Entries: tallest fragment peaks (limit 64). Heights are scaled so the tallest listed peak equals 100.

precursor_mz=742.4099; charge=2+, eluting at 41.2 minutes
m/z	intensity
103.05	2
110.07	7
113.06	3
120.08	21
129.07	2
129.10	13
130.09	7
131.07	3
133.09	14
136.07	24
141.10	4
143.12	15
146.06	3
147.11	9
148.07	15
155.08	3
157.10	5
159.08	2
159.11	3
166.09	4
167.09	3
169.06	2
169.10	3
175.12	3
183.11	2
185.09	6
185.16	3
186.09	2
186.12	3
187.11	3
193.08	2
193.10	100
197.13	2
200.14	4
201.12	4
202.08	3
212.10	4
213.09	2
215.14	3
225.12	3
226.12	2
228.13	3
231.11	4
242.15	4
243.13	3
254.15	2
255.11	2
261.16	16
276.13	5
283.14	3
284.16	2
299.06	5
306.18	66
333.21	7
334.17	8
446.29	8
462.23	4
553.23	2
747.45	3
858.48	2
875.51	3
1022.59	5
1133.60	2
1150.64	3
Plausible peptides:
1. [Carbamidomethyl]-YIQFQTTVISVK (confidence 75%)
Measured neutral mass: 1482.805 Da
Annotated peaks:
147.11 y1
333.21 y3
446.29 y4
747.45 y7
875.51 y8
1022.59 y9
1150.64 y10
334.17 b2
462.23 b3
129.10 y1-18
130.09 y1-17
858.48 y8-17
1133.60 b9-18
193.10 a1
306.18 a2
159.11 int SV-28
169.10 int SV-18
183.11 int TV-18
187.11 int SV
201.12 int TV
242.15 int IQ
276.13 int QF
120.08 F immonium
136.07 Y immonium

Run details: The sample: genotype: wild type. Peptides were generated by digestion with trypsin. Fragmentation method: HCD.